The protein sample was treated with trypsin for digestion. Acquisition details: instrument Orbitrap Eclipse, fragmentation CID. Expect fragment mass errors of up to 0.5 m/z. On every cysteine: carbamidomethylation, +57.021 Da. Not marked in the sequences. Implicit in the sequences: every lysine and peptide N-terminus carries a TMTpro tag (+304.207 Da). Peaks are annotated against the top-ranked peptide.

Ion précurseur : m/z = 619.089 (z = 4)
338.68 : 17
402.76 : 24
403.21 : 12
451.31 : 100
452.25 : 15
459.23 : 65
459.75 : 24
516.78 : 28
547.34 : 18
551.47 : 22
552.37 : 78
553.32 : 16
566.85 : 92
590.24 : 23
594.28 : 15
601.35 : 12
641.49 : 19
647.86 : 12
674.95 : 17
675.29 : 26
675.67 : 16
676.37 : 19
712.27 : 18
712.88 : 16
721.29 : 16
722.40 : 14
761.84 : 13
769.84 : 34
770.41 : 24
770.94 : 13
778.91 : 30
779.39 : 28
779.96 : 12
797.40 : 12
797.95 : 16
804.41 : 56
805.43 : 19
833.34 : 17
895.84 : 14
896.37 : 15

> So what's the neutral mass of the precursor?
That works out to 2472.327 Da: (m/z − 1.00728) × 4.

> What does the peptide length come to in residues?
The peptide is 17 residues long.

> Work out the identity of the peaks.
451.31 is y(1) +K | 552.37 is y(2) +T | 647.86 is y(10)^2 | 721.29 is y(11)^2 +F | 778.91 is y(12)^2 +D | 547.34 is b(2) +EL | 804.41 is b(4) +EQ | 459.23 is b(5)^2 +I | 761.84 is b(10)^2 | 797.40 is b(11)^2 +A | 452.25 is y(1)+i | 553.32 is y(2)+i | 805.43 is b(4)+i

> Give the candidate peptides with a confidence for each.
ELEQIDFEDVAASGLTK
Confidence in the match: 0.99

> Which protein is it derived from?
Small ribosomal subunit protein uS2 (rpsB, A0A291QG86), residues 116 to 132.

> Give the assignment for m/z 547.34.
For m/z 547.34, the assignment is b(2): the first 2 residues (EL), charge 1+.

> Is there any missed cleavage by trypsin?
There are none.